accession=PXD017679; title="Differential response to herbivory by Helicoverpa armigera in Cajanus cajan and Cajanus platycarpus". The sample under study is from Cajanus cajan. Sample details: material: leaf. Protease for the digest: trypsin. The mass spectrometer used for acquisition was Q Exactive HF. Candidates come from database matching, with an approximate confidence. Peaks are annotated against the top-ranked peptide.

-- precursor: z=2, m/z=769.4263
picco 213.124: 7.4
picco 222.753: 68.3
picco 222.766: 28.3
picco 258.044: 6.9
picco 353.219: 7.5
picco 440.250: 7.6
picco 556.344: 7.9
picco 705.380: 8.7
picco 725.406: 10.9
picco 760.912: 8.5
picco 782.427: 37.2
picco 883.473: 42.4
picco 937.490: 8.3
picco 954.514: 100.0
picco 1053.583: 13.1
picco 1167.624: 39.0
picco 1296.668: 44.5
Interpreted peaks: 725.406 y6; 782.427 y7 +G; 883.473 y8 +T; 954.514 y9 +A; 1053.583 y10 +V; 1167.624 y11 +N; 1296.668 y12 +E; 705.380 y13 2+ +I; 937.490 y9-NH3; 353.219 b3-H2O; 760.912 prec-NH3 2+
Proposed peptide: KIENVATGPNNRPK, near certain, 99%
Formula: C65H112N22O21 | Share of listed intensity explained: 72% | Backbone bonds with an ion: 8 of 13 | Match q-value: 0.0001 | Protein: Peptidyl-prolyl cis-trans isomerase (KK1_018901, A0A151TB84) | Residues the ladder does not order: P9-K14